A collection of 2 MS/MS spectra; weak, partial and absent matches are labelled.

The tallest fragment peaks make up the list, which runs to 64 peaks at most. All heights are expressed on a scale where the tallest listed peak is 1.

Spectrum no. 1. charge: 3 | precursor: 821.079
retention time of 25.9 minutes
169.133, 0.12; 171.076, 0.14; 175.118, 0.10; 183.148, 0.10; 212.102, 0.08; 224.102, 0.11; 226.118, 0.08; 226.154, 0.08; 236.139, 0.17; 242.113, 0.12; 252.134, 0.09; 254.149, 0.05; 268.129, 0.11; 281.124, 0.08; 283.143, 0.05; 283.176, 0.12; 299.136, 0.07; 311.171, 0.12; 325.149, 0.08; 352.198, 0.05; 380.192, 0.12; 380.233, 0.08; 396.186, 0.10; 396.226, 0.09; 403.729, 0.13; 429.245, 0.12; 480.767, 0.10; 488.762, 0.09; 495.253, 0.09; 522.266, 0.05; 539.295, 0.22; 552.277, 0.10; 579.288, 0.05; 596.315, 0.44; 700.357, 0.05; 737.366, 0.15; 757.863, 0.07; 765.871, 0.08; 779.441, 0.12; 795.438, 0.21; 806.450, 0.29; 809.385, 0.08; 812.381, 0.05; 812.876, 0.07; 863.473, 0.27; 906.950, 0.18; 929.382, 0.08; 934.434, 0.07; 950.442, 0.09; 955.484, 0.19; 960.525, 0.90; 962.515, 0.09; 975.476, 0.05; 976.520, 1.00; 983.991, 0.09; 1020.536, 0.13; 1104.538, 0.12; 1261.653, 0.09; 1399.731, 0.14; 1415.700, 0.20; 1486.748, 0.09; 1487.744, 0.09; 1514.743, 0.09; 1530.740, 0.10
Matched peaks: y1 +R (175.118) | y5 (539.295) | y6 +G (596.315) | y8 +PI (806.450) | y8^2 (403.729) | y9 +G (863.473) | y10 +P (960.525) | y10^2 (480.767) | y15^2 (700.357) | y16 +D (1514.743) | y16^2 (757.863) | y19^2 +P(ox)GK (906.950) | y20^2 +P (955.484) | y21^2 +G (983.991) | y24^2 +GPS (1104.538) | b3 +GPV (254.149) | b4 +G (311.171) | b6 +PS (495.253) | b7 +G (552.277) | y5-NH3 (522.266) | y6-NH3 (579.288) | y21-NH3^2 (975.476) | b3-H2O (236.139) | a3 (226.154) | a4 (283.176) | internal P(ox)G (171.076) | internal GPS-H2O (224.102) | internal GPS (242.113) | internal PGP (252.134) | internal GPP(ox) (268.129) | internal GPSG (299.136) | internal GPP(ox)G (325.149) | internal PP(ox)GK (396.226)
What it could be:
- GPVGPSGPP(ox)GKDGTSGHPGPIGPP(ox)GPR - speculative
- GPVGPSGPPGKDGTSGHP(ox)GPIGPP(ox)GPR - speculative
These differ only in where the modification sits.

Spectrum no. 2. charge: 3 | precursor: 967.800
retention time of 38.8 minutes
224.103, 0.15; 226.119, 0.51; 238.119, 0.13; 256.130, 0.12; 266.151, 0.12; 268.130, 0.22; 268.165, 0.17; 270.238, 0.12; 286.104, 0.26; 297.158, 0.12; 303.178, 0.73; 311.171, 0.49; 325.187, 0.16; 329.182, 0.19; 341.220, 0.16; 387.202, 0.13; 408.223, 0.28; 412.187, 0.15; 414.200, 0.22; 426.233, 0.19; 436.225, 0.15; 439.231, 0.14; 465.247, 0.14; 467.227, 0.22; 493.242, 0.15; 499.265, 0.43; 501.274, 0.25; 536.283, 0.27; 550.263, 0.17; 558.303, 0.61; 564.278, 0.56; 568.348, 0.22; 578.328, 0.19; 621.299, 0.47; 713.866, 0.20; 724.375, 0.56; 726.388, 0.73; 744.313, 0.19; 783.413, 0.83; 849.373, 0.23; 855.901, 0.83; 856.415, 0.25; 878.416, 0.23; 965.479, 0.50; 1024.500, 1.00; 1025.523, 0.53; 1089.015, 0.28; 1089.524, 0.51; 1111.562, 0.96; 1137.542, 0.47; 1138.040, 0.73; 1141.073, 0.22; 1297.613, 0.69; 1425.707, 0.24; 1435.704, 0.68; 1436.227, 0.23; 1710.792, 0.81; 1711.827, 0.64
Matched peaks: y3 +GAR (303.178) | y5 +PT (501.274) | y6 +G (558.303) | y8 +PA (726.388) | y9 +G (783.413) | y12 +GPS (1024.500) | y13 +S (1111.562) | y15 +GE (1297.613) | y16 +K (1425.707) | y19 +P(ox)GD (1710.792) | y19^2 (855.901) | b4 (329.182) | b5 +P (426.233) | y4-NH3 (387.202) | b4-H2O (311.171) | b5-H2O (408.223) | b7-H2O (578.328) | internal GPA (226.119) | internal TGP-H2O (238.119) | internal TGP (256.130) | internal GPI (268.165) | internal P(ox)GD (286.104) | internal GPIG (325.187) | internal P(ox)GDK (414.200) | internal PSGPAG (467.227)
What it could be:
- GLTGPIGP(ox)P(ox)GP(ox)AGAP(ox)GDKGESGPSGPAGPTGAR - speculative
- GLTGP(ox)IGP(ox)P(ox)GPAGAP(ox)GDKGESGPSGPAGPTGAR - speculative
These differ only in where the modification sits.

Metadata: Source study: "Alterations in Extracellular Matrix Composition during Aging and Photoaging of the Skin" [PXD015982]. The specimen is from Homo sapiens. The peptides result from digestion with trypsin. The spectra were recorded on LTQ Orbitrap Velos.